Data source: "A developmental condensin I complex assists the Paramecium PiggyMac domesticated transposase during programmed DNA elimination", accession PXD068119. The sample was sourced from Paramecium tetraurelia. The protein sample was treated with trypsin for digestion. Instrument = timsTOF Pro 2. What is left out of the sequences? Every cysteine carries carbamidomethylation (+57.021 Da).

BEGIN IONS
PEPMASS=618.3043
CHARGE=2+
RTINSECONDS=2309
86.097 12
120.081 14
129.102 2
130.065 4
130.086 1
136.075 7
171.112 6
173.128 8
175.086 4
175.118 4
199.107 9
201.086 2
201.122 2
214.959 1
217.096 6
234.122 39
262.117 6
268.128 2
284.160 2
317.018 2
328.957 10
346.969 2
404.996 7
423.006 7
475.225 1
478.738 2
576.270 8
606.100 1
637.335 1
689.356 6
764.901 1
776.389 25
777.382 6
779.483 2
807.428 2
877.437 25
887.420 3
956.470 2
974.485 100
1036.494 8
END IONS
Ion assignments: 175.118: y1 +R, 475.225: y4 +NGE, 576.270: y5 +T, 689.356: y6 +L, 776.389: y7 +S, 877.437: y8 +T, 974.485: y9 +P, 262.117: b2 +NF, 956.470: y9-H2O, 478.738: y9-H2O(2+), 234.122: a2, 171.112: internal PT-CO, 173.128: internal SL-CO, 199.107: internal PT, 201.122: internal SL, 86.097: Imm-L/I, 120.081: Imm-F
Proposed peptides: {"NFPTSLTNGER": "99%"}
Monoisotopic mass: 1234.5942 Da | Precursor mass error: -0.1 ppm | Measured neutral mass: 1234.594 Da | Residues whose order the peaks leave open: N1-F2, N8-E10